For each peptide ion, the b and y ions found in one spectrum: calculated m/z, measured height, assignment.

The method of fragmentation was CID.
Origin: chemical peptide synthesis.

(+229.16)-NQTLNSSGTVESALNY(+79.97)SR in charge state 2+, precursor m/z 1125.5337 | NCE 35
344.213 = 250 b1
472.272 = 220 b2
505.181 = 110 y3
573.319 = 400 b3
619.224 = 210 y4
638.782 = 20 y11^2
682.298 = 10 y12^2
686.403 = 350 b4
725.814 = 30 y13^2
732.308 = 340 y5
782.836 = 70 y14^2
800.446 = 609 b5
803.345 = 420 y6
839.378 = 40 y15^2
887.478 = 430 b6
889.901 = 30 y16^2
890.377 = 999 y7
953.931 = 20 y17^2
974.510 = 260 b7
1019.419 = 200 y8
1031.532 = 280 b8
1118.488 = 30 y9
1132.580 = 180 b9
1219.535 = 160 y10
1231.648 = 470 b10
1276.557 = 340 y11
1360.691 = 759 b11
1363.589 = 290 y12
1447.723 = 200 b12
1450.621 = 330 y13
1518.760 = 240 b13
1564.664 = 290 y14
1631.844 = 240 b14
1677.748 = 130 y15
1745.887 = 100 b15
1778.796 = 90 y16
1906.854 = 190 y17
1988.916 = 50 b16

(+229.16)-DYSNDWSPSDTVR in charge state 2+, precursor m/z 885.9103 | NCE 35
345.197 = 80 b1
375.235 = 160 y3
490.262 = 20 y4
508.260 = 40 b2
595.292 = 30 b3
674.347 = 120 y6
709.335 = 70 b4
761.379 = 110 y7
824.362 = 999 b5
947.458 = 939 y8
1010.442 = 120 b6
1062.485 = 30 y9
1097.474 = 200 b7
1176.528 = 40 y10
1263.560 = 70 y11
1281.558 = 10 b9
1396.585 = 240 b10
1426.623 = 150 y12
1497.633 = 20 b11
1596.702 = 40 b12

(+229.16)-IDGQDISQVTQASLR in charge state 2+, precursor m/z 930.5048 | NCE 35
343.254 = 120 b1
375.235 = 40 y3
446.272 = 50 y4
458.281 = 669 b2
515.303 = 60 b3
574.331 = 50 y5
643.361 = 130 b4
675.378 = 170 y6
758.388 = 999 b5
759.381 = 220 y14^2
774.447 = 100 y7
871.472 = 230 b6
902.505 = 110 y8
958.504 = 70 b7
989.537 = 280 y9
1086.563 = 170 b8
1102.621 = 829 y10
1185.631 = 190 b9
1217.648 = 160 y11
1286.679 = 70 b10
1345.707 = 40 y12
1402.729 = 849 y13
1414.738 = 60 b11
1485.775 = 80 b12
1517.755 = 300 y14
1572.807 = 40 b13
1685.891 = 70 b14

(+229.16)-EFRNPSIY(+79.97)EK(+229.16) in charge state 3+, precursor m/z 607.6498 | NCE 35
188.642 = 20 y1^2
331.695 = 829 b3^2
359.213 = 290 b1
374.678 = 390 y3^2
376.276 = 330 y1
388.716 = 999 b4^2
431.220 = 90 y4^2
437.243 = 180 b5^2
474.736 = 30 y5^2
480.759 = 440 b6^2
505.318 = 240 y2
506.281 = 200 b2
523.262 = 519 y6^2
537.301 = 220 b7^2
658.334 = 120 y8^2
662.382 = 70 b3
723.337 = 280 b9^2
731.868 = 500 y9^2
748.348 = 549 y3
776.425 = 150 b4
861.432 = 390 y4
873.478 = 20 b5
948.464 = 120 y5
960.510 = 30 b6
1045.517 = 420 y6
1073.594 = 20 b7
1159.560 = 30 y7